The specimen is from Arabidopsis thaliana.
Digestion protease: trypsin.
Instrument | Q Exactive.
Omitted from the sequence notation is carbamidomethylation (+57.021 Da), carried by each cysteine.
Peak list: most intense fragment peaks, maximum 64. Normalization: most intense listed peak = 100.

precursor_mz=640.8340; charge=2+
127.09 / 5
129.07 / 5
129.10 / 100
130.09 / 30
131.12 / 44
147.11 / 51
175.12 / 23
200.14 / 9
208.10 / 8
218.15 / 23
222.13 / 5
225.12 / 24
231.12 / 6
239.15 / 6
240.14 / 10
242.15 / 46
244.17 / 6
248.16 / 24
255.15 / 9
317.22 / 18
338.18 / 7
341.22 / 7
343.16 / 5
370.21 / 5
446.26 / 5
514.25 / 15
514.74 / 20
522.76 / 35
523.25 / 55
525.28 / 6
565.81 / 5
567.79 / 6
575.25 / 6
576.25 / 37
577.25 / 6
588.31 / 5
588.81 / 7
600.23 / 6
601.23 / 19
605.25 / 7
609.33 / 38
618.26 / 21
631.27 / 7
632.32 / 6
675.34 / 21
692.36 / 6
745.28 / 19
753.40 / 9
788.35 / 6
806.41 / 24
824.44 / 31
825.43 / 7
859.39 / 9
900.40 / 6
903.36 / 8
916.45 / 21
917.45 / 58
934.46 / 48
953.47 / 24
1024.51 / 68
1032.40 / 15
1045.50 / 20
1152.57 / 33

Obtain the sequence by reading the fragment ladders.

Precursor record: m/z 640.8340 | charge 2+ | neutral mass 1279.653 Da.

With water plus a proton (19.018) as the starting point, the y ladder from the C-terminus reads:
y1 175.12: +156.10 = R
y2 338.18: +163.06 = Y
y 753.40: +415.22 = a gap that this step does not resolve
y 824.44: +71.04 = A
y 953.47: +129.03 = E
y 1024.51: +71.04 = A
y 1152.57: +128.06 = Q
MH+ minus the last y ion: 128.09 = K

Partial sequence: KQAEA<415.22>YR.

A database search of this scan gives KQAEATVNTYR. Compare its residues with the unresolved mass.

TVNT weighs 415.207, for the gap of 415.22.
Its calculated mass is 1279.652 Da, and the precursor gives 1279.653.

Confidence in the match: very strong
Labelled peaks: 1024.51 = y9 | 1152.57 = y10 | 824.44 = y7 | 806.41 = y7-H2O | 953.47 = y8 | 175.12 = y1 | 240.14 = b2-NH3 | 753.40 = y6 | 338.18 = y2 | 825.43 = b8-NH3 | 632.32 = precursor-NH3++ | 239.15 = b2-H2O | 567.79 = y10-H2O++